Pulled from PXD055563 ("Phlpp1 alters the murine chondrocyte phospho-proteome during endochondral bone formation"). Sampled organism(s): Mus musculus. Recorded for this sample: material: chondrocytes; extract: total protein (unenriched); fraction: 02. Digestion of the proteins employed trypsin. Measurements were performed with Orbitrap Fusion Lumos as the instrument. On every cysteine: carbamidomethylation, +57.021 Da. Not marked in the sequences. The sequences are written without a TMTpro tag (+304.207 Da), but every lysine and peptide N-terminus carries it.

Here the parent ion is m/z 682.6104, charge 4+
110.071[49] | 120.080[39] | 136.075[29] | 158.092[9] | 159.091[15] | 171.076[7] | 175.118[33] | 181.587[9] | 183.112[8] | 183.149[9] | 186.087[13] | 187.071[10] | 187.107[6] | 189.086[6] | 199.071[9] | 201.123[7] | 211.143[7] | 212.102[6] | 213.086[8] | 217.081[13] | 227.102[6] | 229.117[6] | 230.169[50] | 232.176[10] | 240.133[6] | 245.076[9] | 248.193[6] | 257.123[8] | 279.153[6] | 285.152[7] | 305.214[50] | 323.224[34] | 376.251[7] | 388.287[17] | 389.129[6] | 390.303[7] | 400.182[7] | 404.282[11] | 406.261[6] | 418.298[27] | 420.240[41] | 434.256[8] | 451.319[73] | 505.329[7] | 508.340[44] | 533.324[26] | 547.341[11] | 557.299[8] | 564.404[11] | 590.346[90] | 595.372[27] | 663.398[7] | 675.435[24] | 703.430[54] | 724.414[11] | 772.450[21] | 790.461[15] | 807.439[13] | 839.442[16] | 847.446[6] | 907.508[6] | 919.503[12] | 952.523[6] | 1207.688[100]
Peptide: DLGLSESGEDVNAAILDESGK
Estimated confidence: secure
Elemental formula: C103[13C]14H193N25[15N]4O44 | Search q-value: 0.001 | Protein: Protein disulfide-isomerase A4 (Pdia4, P08003) | Protein positions: 457-477 | Protein's organism: Mus musculus | Observed mass: 2726.412 Da | Order taken from the database: S7-N12, A13-I15
Assignments: {"158.092": "internal-NA-28", "183.112": "internal-LS-18", "186.087": "internal-NA", "187.071": "internal-GE", "189.086": "internal-SE-28", "199.071": "internal-SE-18", "201.123": "internal-LS", "217.081": "internal-SE", "229.117": "internal-LD", "245.076": "internal-ED", "257.123": "internal-NAA", "305.214": "tag ion", "389.129": "internal-SGED", "400.182": "internal-DVNA", "420.240": "b1", "451.319": "y1", "505.329": "a2", "508.340": "y2", "533.324": "b2", "590.346": "b3", "595.372": "y3", "675.435": "a4", "703.430": "b4", "724.414": "y4", "772.450": "b5-18", "790.461": "b5", "839.442": "y5", "919.503": "b6", "952.523": "y6", "1207.688": "y9"}